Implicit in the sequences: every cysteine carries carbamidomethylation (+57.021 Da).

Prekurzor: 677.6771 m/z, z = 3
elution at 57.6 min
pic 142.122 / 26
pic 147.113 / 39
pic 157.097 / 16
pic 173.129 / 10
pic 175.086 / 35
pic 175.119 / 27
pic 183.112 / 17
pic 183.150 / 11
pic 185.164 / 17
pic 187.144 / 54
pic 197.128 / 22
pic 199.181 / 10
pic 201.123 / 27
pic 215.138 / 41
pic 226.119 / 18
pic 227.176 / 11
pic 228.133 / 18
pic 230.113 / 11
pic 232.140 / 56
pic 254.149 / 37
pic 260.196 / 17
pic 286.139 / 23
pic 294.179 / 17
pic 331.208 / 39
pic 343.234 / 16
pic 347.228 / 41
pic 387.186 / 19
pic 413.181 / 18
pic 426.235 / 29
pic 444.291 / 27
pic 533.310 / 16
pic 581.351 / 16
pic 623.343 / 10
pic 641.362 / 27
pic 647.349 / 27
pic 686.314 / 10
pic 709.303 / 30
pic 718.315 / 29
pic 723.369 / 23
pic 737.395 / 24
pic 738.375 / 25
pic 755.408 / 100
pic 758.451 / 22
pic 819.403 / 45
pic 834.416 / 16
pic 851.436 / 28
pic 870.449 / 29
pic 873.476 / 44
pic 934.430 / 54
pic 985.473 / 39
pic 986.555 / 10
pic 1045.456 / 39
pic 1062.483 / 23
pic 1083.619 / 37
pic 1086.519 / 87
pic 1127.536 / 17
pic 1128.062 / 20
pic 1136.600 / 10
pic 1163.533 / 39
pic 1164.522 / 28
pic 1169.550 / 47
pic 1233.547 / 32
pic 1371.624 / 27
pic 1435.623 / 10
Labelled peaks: 147.113 y1 | 260.196 y2 | 347.228 y3 | 426.235 b8-NH3^2 | 533.310 y4 | 623.343 b6-H2O | 641.362 b6 | 647.349 y5 | 737.395 b7-H2O | 738.375 b7-NH3 | 755.408 b7 | 819.403 y7 | 851.436 y15^2 | 934.430 y8 | 1045.456 y9-NH3 | 1062.483 y9 | 1163.533 y10
Match: NSKPTLNITQDGDNWSLK
Confidence in the match: 0.99
Close rivals: none found
Calculated mass: 2030.0069 Da | Precursor error: +1.3 ppm | Intensity explained: 32% | Cleavages seen: 12 of 17 | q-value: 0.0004 | From protein: Uncharacterized protein (DPMN_000739, A0A9D4MH89) | Taxon: Dreissena polymorpha | Measured neutral mass: 2030.009 Da

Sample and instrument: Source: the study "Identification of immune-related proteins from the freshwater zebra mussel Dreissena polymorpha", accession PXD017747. The sample was prepared from Dreissena polymorpha. Proteolytic enzyme: trypsin. Acquisition instrument: Q Exactive HF.